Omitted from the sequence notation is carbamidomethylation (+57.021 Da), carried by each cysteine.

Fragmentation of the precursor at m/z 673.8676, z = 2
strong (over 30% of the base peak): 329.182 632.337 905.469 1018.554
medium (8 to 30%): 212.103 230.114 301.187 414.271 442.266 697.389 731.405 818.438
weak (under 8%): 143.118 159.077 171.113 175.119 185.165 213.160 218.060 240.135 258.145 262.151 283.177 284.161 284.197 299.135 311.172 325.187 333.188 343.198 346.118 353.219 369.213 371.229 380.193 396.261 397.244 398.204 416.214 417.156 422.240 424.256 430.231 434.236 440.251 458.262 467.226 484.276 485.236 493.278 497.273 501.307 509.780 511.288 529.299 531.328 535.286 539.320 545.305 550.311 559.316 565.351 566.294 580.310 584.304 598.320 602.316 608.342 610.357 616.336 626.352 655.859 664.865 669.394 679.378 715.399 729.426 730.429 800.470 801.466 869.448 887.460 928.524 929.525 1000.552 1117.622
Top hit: ASAVLSSVPTTASR - high
Calculated monoisotopic mass: 1345.7201 Da; Explained intensity: 82%; Cleavages seen: 12 of 13; Observed mass: 1345.721 Da
Peak labels: y1 +R = 175.119 | y2 +S = 262.151 | y3 +A = 333.188 | y4 +T = 434.236 | y5 +T = 535.286 | y6 +P = 632.337 | y7 +V = 731.405 | y8 +S = 818.438 | y9 +S = 905.469 | y10 +L = 1018.554 | y10++ = 509.780 | y11 +V = 1117.622 | y11++ = 559.316 | b2 +AS = 159.077 | b3 +A = 230.114 | b4 +V = 329.182 | b5 +L = 442.266 | b6 +S = 529.299 | b7 +S = 616.336 | b8 +V = 715.399 | y9-H2O = 887.460 | y10-H2O = 1000.552 | y11-H2O++ = 550.311 | b3-H2O = 212.103 | b4-H2O = 311.172 | b5-H2O = 424.256 | b6-H2O = 511.288 | b7-H2O = 598.320 | b8-H2O = 697.389 | a4 = 301.187 | a5 = 414.271 | a6 = 501.307 | precursor-H2O++ = 664.865 | internal-AV-CO = 143.118 | internal-AV = 171.113 | internal-VL-CO = 185.165 | internal-VL = 213.160 | internal-SAV-H2O = 240.135 | internal-SAV = 258.145 | internal-SVP = 284.161 | internal-AVL = 284.197 | internal-SAVL = 371.229

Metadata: Conditions of this sample: run type: standard. The method of fragmentation was HCD. No biological sample was used; the peptides were synthesised.